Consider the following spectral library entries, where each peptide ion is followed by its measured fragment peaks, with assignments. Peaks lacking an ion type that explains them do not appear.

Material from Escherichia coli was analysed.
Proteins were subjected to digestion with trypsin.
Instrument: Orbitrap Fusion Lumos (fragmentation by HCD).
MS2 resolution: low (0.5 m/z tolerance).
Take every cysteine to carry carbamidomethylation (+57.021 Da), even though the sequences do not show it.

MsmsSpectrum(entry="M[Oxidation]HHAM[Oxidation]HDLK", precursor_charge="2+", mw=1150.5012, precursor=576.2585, mz=np.array([129.13, 147.11, 242.22, 260.19, 267.12, 285.15, 358.19, 375.27, 376.25, 394.12, 404.11, 422.19, 446.81, 493.23, 512.50, 513.32, 659.35, 730.35, 867.44, 868.51, 892.36]), ab=np.array([67, 50, 15, 95, 12, 100, 21, 32, 11, 15, 13, 17, 72, 23, 81, 37, 16, 21, 42, 18, 11]), assignment=["y1-H2O", "y1", "y2-H2O", "y2", "b2-H2O", "b2", "y3-NH3", "y3", "y3 iso1", "a3", "b3-H2O", "b3", "b7++", "b4", "y4", "y4 iso1", "y5", "y6", "y7", "y7 iso1", "b7"])
Match confidence: secure

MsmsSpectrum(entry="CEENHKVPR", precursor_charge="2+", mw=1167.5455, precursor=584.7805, mz=np.array([133.10, 175.15, 255.17, 262.09, 272.16, 290.13, 371.25, 372.30, 419.20, 499.38, 500.39, 533.22, 576.14, 636.43, 637.35, 670.26, 750.42, 751.42, 781.34, 798.36, 879.47, 880.45, 897.45]), ab=np.array([15, 28, 11, 27, 100, 28, 49, 10, 19, 66, 19, 10, 76, 34, 12, 11, 25, 10, 14, 23, 46, 20, 17]), assignment=["a1", "y1", "y2-NH3", "a2", "y2", "b2", "y3", "y3 iso1", "b3", "y4", "y4 iso1", "b4", "parent-H2O++", "y5", "y5 iso1", "b5", "y6", "y6 iso1", "b6-NH3", "b6", "y7", "y7 iso1", "b7"])
Match confidence: secure